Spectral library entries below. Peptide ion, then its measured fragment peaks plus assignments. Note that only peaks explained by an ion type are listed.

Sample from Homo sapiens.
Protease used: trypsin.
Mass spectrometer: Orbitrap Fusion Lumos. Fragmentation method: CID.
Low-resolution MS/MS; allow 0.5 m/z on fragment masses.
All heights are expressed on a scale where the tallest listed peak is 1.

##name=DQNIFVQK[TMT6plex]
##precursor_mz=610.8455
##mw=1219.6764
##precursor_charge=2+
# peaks
244.1 / 0.061 (b2); 358.2 / 0.157 (b3); 376.2 / 0.531 (y1); 377.1 / 0.082 (y1 13C); 443.2 / 0.185 (a4); 454.3 / 0.055 (b4-NH3); 471.2 / 0.461 (b4); 472.1 / 0.057 (b4 13C)
504.4 / 0.510 (y2); 505.2 / 0.111 (y2 13C); 602.0 / 1.000 (precursor-H2O++); 618.2 / 0.121 (b5); 619.3 / 0.063 (b5 13C); 689.3 / 0.153 (a6); 700.3 / 0.094 (b6-NH3); 717.4 / 0.255 (b6)
718.3 / 0.067 (b6 13C); 750.4 / 0.737 (y4); 751.4 / 0.199 (y4 13C); 845.4 / 0.085 (b7); 846.2 / 0.052 (b7 13C); 863.5 / 0.056 (y5); 977.6 / 0.072 (y6)
Confidence: high

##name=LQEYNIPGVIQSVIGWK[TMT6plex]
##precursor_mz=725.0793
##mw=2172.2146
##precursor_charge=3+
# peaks
376.3 / 0.181 (y1); 377.2 / 0.023 (y1 13C); 534.2 / 0.025 (b4); 562.4 / 0.340 (y2); 563.4 / 0.077 (y2 13C); 580.5 / 0.151 (y8++); 619.3 / 0.372 (y3); 620.2 / 0.090 (y3 13C)
707.0 / 1.000 (y11++); 712.4 / 0.220 (b13-H2O++); 732.4 / 0.167 (y4); 733.5 / 0.046 (y4 13C); 744.4 / 0.069 (b6-NH3); 745.4 / 0.020 (b6-NH3 13C); 761.3 / 0.528 (b6); 762.3 / 0.072 (b6 13C)
778.1 / 0.344 (b14++); 806.5 / 0.203 (b15++); 840.4 / 0.022 (b7-H2O); 899.6 / 0.205 (b16++); 1014.7 / 0.094 (b9)
Confidence: high

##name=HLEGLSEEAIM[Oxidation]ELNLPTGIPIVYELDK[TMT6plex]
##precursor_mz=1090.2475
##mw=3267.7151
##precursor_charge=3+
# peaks
376.1 / 0.110 (y1); 491.3 / 0.053 (y2); 733.4 / 0.069 (y4); 787.7 / 0.673 (y12++); 791.9 / 0.110 (b14++); 839.6 / 0.089 (b15-H2O++); 844.0 / 0.089 (y13++); 848.8 / 0.727 (b15++)
895.4 / 0.110 (b8); 896.5 / 0.170 (y5); 901.3 / 0.119 (y14++); 957.6 / 0.064 (y15++); 966.6 / 0.183 (b9); 995.7 / 0.135 (y6); 1023.8 / 0.275 (b19-H2O++); 1032.9 / 0.761 (b19++)
1187.1 / 0.055 (b22++); 1188.1 / 0.143 (y19++); 1205.7 / 1.000 (y8); 1375.9 / 0.073 (y10); 1376.8 / 0.054 (y10 13C); 1468.8 / 0.054 (b13); 1574.0 / 0.283 (y12); 1695.9 / 0.138 (b15)
Confidence: high